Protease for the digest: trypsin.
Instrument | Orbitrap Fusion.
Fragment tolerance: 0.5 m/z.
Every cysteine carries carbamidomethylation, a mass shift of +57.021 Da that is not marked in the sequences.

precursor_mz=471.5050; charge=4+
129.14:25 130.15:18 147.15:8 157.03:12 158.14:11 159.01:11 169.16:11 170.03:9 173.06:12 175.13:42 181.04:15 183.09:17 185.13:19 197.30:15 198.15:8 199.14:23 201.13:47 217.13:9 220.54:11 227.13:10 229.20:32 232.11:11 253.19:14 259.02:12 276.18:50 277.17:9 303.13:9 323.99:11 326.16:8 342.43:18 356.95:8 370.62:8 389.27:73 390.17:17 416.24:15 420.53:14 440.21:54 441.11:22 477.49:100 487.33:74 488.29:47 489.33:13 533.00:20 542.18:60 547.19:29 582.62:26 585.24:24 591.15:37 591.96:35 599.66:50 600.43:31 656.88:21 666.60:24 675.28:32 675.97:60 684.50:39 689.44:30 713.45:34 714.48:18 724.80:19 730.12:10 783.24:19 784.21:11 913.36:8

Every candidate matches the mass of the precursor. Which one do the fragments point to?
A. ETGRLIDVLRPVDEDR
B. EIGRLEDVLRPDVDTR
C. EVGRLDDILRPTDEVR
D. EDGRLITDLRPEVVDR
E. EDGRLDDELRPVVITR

E
Counting the matched b and y ions gives 6 for A, 7 for B, 5 for C, 13 for D and 16 for E.

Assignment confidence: 0.99
What each peak is:
175.13	y1
276.18	y2
389.27	y3
488.29	y4
684.50	y6
477.49	y8^2
542.18	y9^2
599.66	y10^2
656.88	y11^2
713.45	y12^2
227.13	b2-H2O
440.21	b4-H2O
689.44	b12-H2O^2
217.13	a2
390.17	y3 iso1
441.11	b4-H2O iso1
489.33	y4 iso1